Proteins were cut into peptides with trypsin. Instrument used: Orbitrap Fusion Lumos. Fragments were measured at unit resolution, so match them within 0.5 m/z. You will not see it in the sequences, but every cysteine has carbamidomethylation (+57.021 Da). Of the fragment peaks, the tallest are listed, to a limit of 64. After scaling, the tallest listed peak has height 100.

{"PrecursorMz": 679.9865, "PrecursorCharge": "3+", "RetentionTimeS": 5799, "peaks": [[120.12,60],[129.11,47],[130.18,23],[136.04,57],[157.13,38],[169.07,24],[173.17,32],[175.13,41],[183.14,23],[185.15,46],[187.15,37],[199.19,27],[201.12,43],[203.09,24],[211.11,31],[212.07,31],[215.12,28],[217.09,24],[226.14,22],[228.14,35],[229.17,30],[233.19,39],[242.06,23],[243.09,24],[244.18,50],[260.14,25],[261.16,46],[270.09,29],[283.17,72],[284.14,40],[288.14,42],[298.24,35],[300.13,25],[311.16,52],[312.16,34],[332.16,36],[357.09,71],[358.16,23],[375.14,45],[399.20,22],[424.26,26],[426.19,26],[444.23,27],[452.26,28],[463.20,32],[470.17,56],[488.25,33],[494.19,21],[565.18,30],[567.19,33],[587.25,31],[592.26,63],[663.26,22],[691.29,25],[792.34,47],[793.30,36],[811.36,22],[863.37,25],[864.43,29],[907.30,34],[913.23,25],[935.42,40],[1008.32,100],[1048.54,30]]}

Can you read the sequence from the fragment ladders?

The precursor sits at m/z 679.9865 with charge 3+, so the neutral mass is 2036.938 Da.

The y ladder begins at 19.018 (water plus a proton) and is read from the C-terminus:
y2 261.16: +242.14 = a mass that would fit E + L/I, or K/Q + N
y3 332.16: +71.00 = A
y4 463.20: +131.04 = M
y5 592.26: +129.06 = E
y6 691.29: +99.03 = V
y7 792.34: +101.05 = T
y8 907.30: +114.96 = D
y9 1008.32: +101.02 = T
Step from the last y ion to MH+: 1029.62 = a stretch of undetermined residues

From a start of one proton (1.007), the b ions read from the N-terminal end:
b? 157.13: +156.12 = a mass that would fit R, or G + V
b? 288.14: +131.01 = M
b? 375.14: +87.00 = S
b? 488.25: +113.11 = L/I
b? 587.25: +99.00 = V

b 587.25 plus y 1008.32 differs from the neutral mass plus two protons by 443.38 = a stretch of undetermined residues

That gives [156.12]MSLV[443.38]TDTVEMA[242.14]; these steps do not settle the rest. Read L as L or I.

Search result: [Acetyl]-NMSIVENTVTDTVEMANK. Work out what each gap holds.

156.12 Da is [Acetyl]-N, whose residues add up to 156.053.
443.38 Da is ENTV, whose residues add up to 443.202.
242.14 Da is NK, whose residues add up to 242.138.
Peptide mass: 2036.939 Da (calculated).

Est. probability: 90%
Peak labels:
m/z 129.11: a1 or y1-H2O
m/z 157.13: b1
m/z 243.09: y2-H2O
m/z 260.14: a2
m/z 261.16: y2
m/z 270.09: b2-H2O
m/z 288.14: b2
m/z 332.16: y3
m/z 357.09: b3-H2O
m/z 358.16: b3-H2O+i
m/z 375.14: b3
m/z 463.20: y4
m/z 470.17: b4-H2O
m/z 488.25: b4
m/z 587.25: b5
m/z 592.26: y5
m/z 691.29: y6
m/z 792.34: y7
m/z 907.30: y8
m/z 1008.32: y9